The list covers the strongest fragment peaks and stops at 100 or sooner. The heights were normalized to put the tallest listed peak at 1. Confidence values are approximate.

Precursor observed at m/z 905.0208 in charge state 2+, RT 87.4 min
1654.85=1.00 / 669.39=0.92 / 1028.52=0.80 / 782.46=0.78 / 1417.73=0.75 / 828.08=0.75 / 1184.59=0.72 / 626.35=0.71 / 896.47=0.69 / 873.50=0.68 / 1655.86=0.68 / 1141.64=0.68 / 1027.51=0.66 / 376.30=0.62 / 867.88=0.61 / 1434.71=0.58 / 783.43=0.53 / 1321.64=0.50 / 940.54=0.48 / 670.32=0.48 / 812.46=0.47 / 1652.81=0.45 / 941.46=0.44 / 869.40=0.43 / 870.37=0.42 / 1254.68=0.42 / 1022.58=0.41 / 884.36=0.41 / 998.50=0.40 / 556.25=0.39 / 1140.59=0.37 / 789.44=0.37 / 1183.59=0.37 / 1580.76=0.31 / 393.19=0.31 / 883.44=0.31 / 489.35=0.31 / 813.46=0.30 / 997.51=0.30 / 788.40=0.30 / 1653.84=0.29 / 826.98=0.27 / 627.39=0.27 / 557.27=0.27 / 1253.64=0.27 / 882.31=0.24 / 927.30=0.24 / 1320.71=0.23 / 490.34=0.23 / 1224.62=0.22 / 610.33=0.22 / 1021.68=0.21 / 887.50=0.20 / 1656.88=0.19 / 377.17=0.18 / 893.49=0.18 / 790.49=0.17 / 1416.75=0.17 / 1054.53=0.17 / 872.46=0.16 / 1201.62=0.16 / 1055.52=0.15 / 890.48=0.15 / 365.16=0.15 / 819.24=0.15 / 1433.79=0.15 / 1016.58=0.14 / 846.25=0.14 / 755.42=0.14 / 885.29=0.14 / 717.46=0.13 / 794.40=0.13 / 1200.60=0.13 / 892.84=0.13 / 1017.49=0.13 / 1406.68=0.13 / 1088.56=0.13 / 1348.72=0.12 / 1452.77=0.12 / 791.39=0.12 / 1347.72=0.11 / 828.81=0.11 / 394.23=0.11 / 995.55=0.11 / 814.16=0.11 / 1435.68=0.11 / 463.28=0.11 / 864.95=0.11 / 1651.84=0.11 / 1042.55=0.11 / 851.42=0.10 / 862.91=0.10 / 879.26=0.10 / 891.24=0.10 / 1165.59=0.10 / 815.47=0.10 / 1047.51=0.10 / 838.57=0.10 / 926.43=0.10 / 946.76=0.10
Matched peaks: y1 +K[+229.1629] (376.30), y2 +L (489.35), y3 +H (626.35), y4 +E (755.42), y5 +G (812.46), y6 +A (883.44), y7 +G (940.54), y8 +S (1027.51), y9 +L (1140.59), y10 +L (1253.64), y11 +Y (1416.75), b1 +[+229.1629]-Y (393.19), b2 +Y (556.25), b3 +L (669.39), b4 +L (782.46), b5 +S (869.40), b6 +G (926.43), b7 +A (997.51), b8 +G (1054.53), b9 +E (1183.59), b10 +H (1320.71), b11 +L (1433.79), b5-H2O (851.42), b9-H2O (1165.59), a1 (365.16), y1 13C (377.17), b1 13C (394.23), b3 13C (670.32), y5 13C (813.46)
Match: [+229.1629]-YYLLSGAGEHLK[+229.1629]
Match confidence: 0.99
Theoretical neutral mass: 1808.0238 Da
Precursor mass error: +1.8 ppm
Intensity explained: 33%
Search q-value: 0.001
Protein: Myosin-9 (MYH9, P35579)
Position in protein: 278-289
Cleavage: one end was not made by the enzyme
Residues whose order the peaks leave open: none

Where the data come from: This sample is of Homo sapiens origin. The proteins underwent trypsin digestion. Spectra were recorded on Orbitrap Fusion using CID fragmentation. Fragment m/z values are accurate only to about 0.5.